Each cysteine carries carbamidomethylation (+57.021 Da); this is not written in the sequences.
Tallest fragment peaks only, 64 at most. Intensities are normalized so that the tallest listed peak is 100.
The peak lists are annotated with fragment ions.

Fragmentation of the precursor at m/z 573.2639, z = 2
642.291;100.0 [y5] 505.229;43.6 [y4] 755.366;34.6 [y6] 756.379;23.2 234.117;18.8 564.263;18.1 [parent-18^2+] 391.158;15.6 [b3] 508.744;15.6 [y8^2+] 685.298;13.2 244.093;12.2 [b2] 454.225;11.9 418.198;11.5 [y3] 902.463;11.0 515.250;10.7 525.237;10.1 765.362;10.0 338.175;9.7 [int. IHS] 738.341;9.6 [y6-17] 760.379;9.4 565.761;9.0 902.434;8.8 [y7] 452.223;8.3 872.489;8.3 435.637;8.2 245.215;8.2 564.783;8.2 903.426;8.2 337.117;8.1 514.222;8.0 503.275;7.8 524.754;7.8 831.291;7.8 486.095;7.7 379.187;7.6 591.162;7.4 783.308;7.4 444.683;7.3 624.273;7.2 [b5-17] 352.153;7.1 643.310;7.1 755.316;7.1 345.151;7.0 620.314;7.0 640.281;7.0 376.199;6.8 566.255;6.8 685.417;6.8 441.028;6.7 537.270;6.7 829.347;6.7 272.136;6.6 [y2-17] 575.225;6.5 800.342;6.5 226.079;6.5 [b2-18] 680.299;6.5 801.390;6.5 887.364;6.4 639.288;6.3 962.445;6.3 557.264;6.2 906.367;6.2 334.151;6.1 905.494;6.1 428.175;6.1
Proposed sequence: ENFIHSENR (confidence 99%)
Mods: none
Chemical formula: C48H72N16O17
Precursor mass error: -11.2 ppm
Bond coverage: 6 of 8
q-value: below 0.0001
Measured neutral mass: 1144.513 Da
Residues the ladder does not order: E7-R9

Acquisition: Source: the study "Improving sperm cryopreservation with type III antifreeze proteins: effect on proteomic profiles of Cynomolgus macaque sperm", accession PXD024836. Sample details: organism: Macaca fascicularis; material: sperm. Protein digestion was performed with trypsin. Instrument for these spectra: timsTOF Pro.